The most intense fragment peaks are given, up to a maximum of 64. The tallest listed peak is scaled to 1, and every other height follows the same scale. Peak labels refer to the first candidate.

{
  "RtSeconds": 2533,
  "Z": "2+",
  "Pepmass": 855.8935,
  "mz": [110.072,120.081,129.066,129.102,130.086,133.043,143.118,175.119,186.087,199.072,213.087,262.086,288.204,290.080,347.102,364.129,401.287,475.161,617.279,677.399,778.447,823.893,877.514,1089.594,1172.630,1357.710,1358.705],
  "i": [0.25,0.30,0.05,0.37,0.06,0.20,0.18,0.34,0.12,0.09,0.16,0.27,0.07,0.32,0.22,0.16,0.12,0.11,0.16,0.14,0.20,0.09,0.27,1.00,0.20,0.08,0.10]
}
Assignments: 175.119 (y1) | 288.204 (y2) | 401.287 (y3) | 677.399 (y5) | 778.447 (y6) | 877.514 (y7) | 1089.594 (y9) | 290.080 (b2) | 347.102 (b3) | 475.161 (b4) | 1172.630 (y10-CH4SO) | 1357.710 (y12-CH4SO) | 133.043 (a1) | 262.086 (a2) | 823.893 (prec-CH4SO^2) | 186.087 (GQ internal) | 213.087 (PD internal) | 120.081 (F immonium) | 1358.705 (y12-CH4SO M+1)
Peptide matches: {"C(+57.02)EGQM(+15.99)PDVTFELLR": "confident"}
Formula: C72H115N19O25S2 | Backbone bonds with an ion: 10 of 13 | Source protein: Alpha-1-B glycoprotein (A1BG, F6VJR6) | Protein's organism: Equus caballus | Precursor neutral mass: 1709.772 Da

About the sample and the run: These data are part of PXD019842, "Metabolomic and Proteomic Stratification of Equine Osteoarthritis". The sample comes from Equus caballus. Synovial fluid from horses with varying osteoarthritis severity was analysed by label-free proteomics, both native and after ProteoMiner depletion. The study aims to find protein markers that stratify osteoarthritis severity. The sample: material: synovial fluid; extract: native (no depletion). Enzyme used for proteolysis: trypsin. Measurements were performed with Q Exactive as the instrument.